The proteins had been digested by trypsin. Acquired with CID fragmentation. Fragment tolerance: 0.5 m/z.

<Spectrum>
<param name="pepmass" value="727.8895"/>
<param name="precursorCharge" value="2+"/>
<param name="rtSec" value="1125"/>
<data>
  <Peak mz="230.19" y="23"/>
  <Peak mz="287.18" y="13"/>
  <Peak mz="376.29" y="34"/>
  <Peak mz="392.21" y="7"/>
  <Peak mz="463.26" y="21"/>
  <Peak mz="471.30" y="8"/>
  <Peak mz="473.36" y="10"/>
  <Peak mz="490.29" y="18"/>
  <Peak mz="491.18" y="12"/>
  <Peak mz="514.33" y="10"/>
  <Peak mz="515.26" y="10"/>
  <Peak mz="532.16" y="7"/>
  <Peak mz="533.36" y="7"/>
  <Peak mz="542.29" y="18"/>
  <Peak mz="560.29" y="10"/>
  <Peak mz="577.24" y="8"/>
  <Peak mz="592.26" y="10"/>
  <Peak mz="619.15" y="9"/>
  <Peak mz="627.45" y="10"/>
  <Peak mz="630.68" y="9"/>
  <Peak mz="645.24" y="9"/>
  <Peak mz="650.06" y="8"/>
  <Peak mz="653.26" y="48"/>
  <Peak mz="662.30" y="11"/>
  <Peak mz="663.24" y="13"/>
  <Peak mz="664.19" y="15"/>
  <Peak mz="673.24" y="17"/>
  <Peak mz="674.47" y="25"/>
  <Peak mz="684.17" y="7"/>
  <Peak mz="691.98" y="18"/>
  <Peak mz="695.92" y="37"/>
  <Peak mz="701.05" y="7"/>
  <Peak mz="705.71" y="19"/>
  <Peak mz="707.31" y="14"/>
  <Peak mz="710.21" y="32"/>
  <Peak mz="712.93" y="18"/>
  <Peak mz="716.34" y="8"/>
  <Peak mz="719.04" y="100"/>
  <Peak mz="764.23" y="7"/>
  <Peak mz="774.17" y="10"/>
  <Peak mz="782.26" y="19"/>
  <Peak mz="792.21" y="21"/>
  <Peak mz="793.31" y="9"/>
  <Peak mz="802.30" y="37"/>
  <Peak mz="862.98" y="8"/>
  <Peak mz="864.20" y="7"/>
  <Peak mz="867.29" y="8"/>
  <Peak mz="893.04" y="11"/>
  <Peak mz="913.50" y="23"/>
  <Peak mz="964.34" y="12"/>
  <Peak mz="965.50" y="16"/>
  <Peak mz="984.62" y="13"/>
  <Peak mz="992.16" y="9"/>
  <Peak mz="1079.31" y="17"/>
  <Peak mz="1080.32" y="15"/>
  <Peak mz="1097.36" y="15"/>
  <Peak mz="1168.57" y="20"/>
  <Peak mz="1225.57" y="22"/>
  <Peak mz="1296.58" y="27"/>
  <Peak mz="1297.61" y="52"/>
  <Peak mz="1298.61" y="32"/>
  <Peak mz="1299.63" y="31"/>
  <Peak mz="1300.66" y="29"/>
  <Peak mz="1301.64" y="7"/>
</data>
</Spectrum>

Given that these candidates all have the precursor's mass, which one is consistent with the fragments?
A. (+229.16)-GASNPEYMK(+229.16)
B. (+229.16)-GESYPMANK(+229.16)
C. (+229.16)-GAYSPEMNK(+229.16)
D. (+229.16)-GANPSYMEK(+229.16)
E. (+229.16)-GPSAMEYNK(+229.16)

Final answer: E, (+229.16)-GPSAMEYNK(+229.16). Looking at matched b and y ions, we get 5 for A, 7 for B, 8 for C, 5 for D and 15 for E.

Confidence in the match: 99%
What each peak is: 287.18 is b_1, 376.29 is y_1, 392.21 is y_4^2, 471.30 is b_3, 473.36 is y_2-NH3, 490.29 is y_2, 542.29 is b_4, 653.26 is y_3, 673.24 is b_5, 719.04 is parent-H2O^2, 764.23 is y_4-H2O, 782.26 is y_4, 802.30 is b_6, 913.50 is y_5, 965.50 is b_7, 984.62 is y_6, 1079.31 is b_8, 1168.57 is y_8